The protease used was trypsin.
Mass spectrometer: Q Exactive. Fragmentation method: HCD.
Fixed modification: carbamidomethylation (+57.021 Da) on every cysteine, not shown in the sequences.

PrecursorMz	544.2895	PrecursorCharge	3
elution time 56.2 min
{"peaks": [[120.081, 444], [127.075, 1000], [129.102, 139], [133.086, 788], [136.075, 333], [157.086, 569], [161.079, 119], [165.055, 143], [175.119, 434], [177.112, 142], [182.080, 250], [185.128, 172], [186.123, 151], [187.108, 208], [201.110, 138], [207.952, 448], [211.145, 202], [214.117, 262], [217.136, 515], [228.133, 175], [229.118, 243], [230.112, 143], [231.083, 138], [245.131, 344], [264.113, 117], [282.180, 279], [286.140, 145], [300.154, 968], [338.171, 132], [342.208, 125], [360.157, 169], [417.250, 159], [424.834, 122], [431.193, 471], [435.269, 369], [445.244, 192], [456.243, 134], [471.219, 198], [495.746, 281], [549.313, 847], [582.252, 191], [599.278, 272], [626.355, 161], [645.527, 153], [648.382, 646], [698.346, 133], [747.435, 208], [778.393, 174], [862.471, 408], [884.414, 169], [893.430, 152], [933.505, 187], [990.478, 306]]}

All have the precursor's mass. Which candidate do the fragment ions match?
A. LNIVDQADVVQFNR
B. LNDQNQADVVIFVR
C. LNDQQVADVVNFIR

The answer is LNDQQVADVVNFIR, option C. Series b and y, matched ions: 2 for A, 3 for B and 11 for C.

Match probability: 99%
Assignments: y1 at 175.119 | y3 at 435.269 | y4 at 549.313 | y5 at 648.382 | y7 at 862.471 | y8 at 933.505 | b2 at 228.133 | b4 at 471.219 | b5 at 599.278 | b6 at 698.346 | b8 at 884.414 | b5-17 at 582.252 | internal VAD at 286.140 | imm F at 120.081